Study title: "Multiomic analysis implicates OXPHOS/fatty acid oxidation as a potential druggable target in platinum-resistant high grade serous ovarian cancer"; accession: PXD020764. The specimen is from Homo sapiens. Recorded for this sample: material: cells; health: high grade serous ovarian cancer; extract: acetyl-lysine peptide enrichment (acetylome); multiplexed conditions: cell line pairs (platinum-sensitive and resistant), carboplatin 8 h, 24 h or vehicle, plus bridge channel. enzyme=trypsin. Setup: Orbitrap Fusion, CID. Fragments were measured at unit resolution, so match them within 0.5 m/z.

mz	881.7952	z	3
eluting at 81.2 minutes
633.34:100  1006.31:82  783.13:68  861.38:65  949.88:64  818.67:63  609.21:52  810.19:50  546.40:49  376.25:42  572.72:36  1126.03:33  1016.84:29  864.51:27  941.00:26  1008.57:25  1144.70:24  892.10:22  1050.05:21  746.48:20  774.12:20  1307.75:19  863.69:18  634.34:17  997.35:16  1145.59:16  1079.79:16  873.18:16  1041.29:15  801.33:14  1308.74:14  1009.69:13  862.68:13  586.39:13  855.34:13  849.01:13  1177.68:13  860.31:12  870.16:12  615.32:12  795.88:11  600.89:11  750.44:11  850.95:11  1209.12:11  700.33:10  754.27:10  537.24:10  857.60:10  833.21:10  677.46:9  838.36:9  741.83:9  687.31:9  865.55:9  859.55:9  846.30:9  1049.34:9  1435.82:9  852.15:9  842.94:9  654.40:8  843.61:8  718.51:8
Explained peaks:
* 376.25 = y1 +K(tmt)
* 546.40 = y2 +K(ac)
* 633.34 = y3 +S
* 746.48 = y4 +I
* 861.38 = y5 +D
* 1008.57 = y6 +F
* 1079.79 = y7 +A
* 750.44 = y10 2+ +YQE
* 687.31 = b4
* 801.33 = b5 +N
* 1144.70 = b9
* 572.72 = b9 2+
* 1307.75 = b10 +Y
* 654.40 = b10 2+
* 1435.82 = b11 +Q
* 718.51 = b11 2+
* 783.13 = b12 2+ +E
* 818.67 = b13 2+ +A
* 892.10 = b14 2+ +F
* 949.88 = b15 2+ +D
* 1006.31 = b16 2+ +I
* 843.61 = y5-H2O
* 615.32 = y3-H2O or y14 3+
* 634.34 = y3 13C
* 1009.69 = y6 13C
* 1145.59 = b9 13C
* 1308.74 = b10 13C
Proposed peptide: (tmt)-QTIDNSQGAYQEAFDISK(ac)K(tmt), probability 99%
PTMs: a TMT 6/10/11-plex tag on the N-terminus, acetylation on K18 and a TMT 6/10/11-plex tag on K19 | Elemental formula: C110[13C]8H185N27[15N]2O39 | Share of listed intensity explained: 59% | Bonds covered: 12 of 18 | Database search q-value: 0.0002 | Protein match: 14-3-3 protein theta (YWHAQ, P27348) | Position in protein: 140-158 | Taxon: Homo sapiens | Observed mass: 2642.364 Da